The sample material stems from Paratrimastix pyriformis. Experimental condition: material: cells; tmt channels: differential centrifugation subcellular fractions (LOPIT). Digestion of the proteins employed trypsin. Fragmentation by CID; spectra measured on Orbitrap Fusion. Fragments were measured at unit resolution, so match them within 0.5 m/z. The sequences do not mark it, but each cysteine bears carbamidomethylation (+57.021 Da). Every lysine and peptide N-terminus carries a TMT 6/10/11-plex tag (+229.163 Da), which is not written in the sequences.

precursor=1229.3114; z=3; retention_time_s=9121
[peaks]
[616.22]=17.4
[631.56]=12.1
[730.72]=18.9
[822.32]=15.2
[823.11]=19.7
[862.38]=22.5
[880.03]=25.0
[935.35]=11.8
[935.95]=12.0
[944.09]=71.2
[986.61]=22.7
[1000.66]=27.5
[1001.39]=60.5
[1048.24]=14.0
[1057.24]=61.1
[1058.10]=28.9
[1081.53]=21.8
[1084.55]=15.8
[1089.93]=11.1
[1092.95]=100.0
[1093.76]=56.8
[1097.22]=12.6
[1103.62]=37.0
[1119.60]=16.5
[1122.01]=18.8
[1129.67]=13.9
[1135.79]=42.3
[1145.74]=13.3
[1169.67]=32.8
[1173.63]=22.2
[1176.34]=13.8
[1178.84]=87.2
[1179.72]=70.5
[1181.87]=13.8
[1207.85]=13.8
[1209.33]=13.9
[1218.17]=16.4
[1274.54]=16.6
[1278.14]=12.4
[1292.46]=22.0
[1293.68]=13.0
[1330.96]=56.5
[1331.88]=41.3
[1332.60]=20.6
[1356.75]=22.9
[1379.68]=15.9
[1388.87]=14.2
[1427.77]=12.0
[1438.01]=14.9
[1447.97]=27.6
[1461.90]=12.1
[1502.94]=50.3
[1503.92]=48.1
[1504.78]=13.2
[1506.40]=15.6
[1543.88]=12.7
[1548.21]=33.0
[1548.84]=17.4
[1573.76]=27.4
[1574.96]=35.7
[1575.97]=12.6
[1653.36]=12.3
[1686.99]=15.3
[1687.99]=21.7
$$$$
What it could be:
* DRDATVAGNCVAALNEILAGDGGIQINRPLVTY: 90%
PTMs: only the fixed ones
Monoisotopic mass: 3684.9096 Da
Precursor mass error: +0.7 ppm
Bond coverage: 12 of 32
Protein match: Adaptor protein complex 4 (AP-4) (PAPYR_6180, A0ABQ8UIF9)
Order taken from the database: D1-D3, A4-N9, C10-V11, A12-E16, G20-D21, G22-I24, Q25-I26, N27-R28, P29-L30, V31-Y33
Peak assignments: 1092.95 [b19^2] | 1178.84 [b21^2] | 944.09 [b16^2] | 1057.24 [b18^2] | 1330.96 [y12] | 1502.94 [y14] | 1503.92 [y14 M+1] | 1331.88 [y12 M+1] | 1103.62 [y9] | 1548.21 [b28^2] | 1000.66 [b17^2] | 1573.76 [y15] | 862.38 [y7] | 1292.46 [b24^2] | 616.22 [b3] | 1686.99 [y16] | 1388.87 [b11] | 1048.24 [b18-18^2] | 1129.67 [b9] | 1653.36 [b30^2] | 1427.77 [y13-18]